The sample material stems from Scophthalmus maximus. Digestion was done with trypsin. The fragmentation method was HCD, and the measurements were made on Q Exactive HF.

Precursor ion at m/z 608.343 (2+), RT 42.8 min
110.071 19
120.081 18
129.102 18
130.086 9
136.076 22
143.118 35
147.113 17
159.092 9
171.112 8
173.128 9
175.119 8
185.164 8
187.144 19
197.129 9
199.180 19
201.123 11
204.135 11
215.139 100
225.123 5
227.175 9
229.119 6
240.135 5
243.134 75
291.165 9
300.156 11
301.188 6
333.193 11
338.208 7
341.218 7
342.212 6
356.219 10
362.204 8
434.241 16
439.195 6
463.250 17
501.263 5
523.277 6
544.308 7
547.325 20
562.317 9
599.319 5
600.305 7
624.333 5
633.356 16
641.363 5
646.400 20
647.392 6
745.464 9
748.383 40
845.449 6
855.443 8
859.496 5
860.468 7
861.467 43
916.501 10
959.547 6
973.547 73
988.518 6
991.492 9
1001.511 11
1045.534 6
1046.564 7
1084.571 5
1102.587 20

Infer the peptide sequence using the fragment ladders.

Given a precursor m/z of 608.343 and a charge of 2+, the neutral mass equals 1214.671 Da.

y ladder as read from the C-terminus, with water plus a proton (19.018) as the base:
y1 147.113: +128.095 = K
y2 333.193: +186.080 = W
y3 434.241: +101.048 = T
y4 547.325: +113.084 = L/I
y5 646.400: +99.075 = V
y6 745.464: +99.064 = V
y(n) 973.547: +228.083 = possibly M + P, or N + N (order not shown)
y(n) 1102.587: +129.040 = E
From the last y ion up to MH+: 113.09 = L/I

b fragments, read from the N-terminus, starting with one proton (1.007):
b2 243.134: +242.127 = possibly E + L/I, or K + N (order not shown)
b3 300.156: +57.022 = G

Between the cleavages of b 300.156 and y 745.464, by the precursor mass: 171.07 = possibly G + N (order not shown)

Sequence with mass gaps: LEG[gap 171.07]VVLTWK. Read L as L or I.

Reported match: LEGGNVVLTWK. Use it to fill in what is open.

- GN: calculated 171.064, observed 171.07
Its calculated mass is 1214.666 Da, and the precursor gives 1214.671.

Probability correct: 99%
Marked peaks:
215.14 → a(2)
243.13 → b(2)
973.55 → y(9)
646.40 → y(5)
547.33 → y(4)
1102.59 → y(10)
129.10 → y(1)-H2O
147.11 → y(1)
434.24 → y(3)
300.16 → b(3)
333.19 → y(2)
130.09 → y(1)-NH3
745.46 → y(6)
159.09 → immonium W
1084.57 → y(10)-H2O
225.12 → b(2)-H2O